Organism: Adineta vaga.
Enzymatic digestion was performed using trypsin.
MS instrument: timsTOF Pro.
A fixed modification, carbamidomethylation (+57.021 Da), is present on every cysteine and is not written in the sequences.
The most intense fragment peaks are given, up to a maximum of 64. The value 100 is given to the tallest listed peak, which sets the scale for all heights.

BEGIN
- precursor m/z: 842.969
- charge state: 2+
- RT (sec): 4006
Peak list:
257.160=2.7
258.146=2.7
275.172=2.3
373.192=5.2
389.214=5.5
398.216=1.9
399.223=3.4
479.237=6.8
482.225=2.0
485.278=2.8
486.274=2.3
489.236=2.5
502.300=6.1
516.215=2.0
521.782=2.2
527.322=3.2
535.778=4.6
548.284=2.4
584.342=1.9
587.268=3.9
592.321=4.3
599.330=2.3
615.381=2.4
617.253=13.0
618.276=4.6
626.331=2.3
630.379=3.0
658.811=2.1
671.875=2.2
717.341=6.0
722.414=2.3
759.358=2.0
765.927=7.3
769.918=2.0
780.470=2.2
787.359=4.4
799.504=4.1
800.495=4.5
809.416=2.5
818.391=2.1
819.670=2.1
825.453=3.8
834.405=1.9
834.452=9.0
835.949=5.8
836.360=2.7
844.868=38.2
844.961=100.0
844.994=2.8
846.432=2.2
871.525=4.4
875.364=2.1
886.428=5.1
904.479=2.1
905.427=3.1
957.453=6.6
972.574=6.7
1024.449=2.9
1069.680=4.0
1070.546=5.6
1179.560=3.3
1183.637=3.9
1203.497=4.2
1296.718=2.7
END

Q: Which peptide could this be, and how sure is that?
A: TRDEDGLVALIINQK (confidence 0.99)

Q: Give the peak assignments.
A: y2 at 275.172; y3 at 389.214; y4 at 502.300; y5 at 615.381; y7 at 799.504; b5 at 617.253; b7 at 787.359; b8 at 886.428; b9(2+) at 479.237; b10 at 1070.546; b10(2+) at 535.778; b11 at 1183.637; b11(2+) at 592.321; b12 at 1296.718; b14(2+) at 769.918; y2-H2O at 257.160; y2-NH3 at 258.146; parent-NH3(2+) at 834.452

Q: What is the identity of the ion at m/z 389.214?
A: m/z 389.214 is identified as y3, representing the last 3 residues (NQK), charge 1+.

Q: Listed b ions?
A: b5, b7, b8, b9, b10, b11, b12 and b14.

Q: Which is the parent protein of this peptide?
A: Nucleoporin Nup54 alpha-helical domain-containing protein (XAT740_LOCUS6654, A0A813XSX1, Adineta ricciae), residues 252 to 266; number of other genes with the same peptide: 5.

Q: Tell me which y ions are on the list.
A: y2, y3, y4, y5 and y7.